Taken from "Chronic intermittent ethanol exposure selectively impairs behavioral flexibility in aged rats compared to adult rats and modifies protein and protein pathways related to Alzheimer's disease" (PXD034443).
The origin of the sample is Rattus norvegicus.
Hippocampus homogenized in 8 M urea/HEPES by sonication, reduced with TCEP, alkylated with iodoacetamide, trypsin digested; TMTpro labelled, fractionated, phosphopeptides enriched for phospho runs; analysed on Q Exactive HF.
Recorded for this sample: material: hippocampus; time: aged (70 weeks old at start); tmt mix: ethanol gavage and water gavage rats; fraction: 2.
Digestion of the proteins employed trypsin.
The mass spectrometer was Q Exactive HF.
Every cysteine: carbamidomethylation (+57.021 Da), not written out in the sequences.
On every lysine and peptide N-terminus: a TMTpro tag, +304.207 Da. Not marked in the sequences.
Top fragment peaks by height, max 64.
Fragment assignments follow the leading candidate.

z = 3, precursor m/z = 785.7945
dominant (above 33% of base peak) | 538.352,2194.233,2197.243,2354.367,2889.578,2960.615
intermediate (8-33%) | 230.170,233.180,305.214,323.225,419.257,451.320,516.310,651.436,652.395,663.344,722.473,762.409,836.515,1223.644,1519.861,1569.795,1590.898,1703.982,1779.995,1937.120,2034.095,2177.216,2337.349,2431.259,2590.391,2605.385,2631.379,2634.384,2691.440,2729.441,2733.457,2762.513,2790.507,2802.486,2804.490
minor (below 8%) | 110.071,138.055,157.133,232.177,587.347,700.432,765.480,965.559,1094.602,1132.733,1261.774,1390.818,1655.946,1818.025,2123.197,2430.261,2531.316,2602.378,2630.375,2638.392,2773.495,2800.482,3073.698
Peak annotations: 451.320 y1 +K | 538.352 y2 +S | 652.395 y3 +N | 765.480 y4 +L | 836.515 y5 +A | 965.559 y6 +E | 1094.602 y7 +E | 1223.644 y8 +E | 1655.946 y9 +K | 1937.120 y12 +PAL | 419.257 b1 +N | 516.310 b2 +P | 587.347 b3 +A | 700.432 b4 +L | 1132.733 b5 +K | 1261.774 b6 +E | 1390.818 b7 +E | 1519.861 b8 +E | 1590.898 b9 +A | 1703.982 b10 +L | 1818.025 b11 +N | 305.214 tag ion
Matches: {"NPALKEEEALNSK": "99%"}
Modifications: only the fixed ones; Chemical formula: C85[13C]21H178N20[15N]6O32; Backbone bonds with an ion: 12 of 12; Taxon: Rattus norvegicus; Stretches of unproven order: none